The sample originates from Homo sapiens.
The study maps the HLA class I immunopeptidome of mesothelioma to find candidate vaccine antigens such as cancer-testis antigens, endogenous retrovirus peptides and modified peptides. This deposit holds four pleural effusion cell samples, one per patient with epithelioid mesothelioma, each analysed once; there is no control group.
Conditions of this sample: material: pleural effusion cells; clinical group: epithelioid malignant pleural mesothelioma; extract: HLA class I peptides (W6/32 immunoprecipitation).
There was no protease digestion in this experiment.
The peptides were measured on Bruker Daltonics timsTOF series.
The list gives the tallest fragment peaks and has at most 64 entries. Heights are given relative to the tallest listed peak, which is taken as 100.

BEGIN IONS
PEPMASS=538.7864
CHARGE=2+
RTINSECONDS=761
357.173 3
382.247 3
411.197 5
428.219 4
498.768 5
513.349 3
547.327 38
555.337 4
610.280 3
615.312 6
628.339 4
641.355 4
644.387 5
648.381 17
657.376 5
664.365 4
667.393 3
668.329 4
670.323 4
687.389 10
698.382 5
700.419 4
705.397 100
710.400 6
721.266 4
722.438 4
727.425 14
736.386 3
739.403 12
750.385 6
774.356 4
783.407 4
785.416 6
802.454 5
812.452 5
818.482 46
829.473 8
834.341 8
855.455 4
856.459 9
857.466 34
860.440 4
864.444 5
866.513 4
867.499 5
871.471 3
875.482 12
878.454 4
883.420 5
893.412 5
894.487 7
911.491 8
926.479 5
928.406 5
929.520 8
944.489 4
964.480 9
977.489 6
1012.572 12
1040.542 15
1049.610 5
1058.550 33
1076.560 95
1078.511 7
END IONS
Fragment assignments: 547.327 -> y4+, 648.381 -> y5+, 705.397 -> y6+, 818.482 -> y7+, 783.407 -> b7+, 911.491 -> b8+, 687.389 -> y6-H2O+, 929.520 -> y8-H2O+, 1076.560 -> precursor+
Interpretation: EEIGTPRKF
Est. probability: 99%
Other candidates: nothing close
Chemical formula: C48H77N13O15
Calculated mass: 1075.5662 Da
Mass error: -7.4 ppm
Explained intensity: 47%
Cleavages seen: 6 of 8
Species: Homo sapiens
Measured neutral mass: 1075.558 Da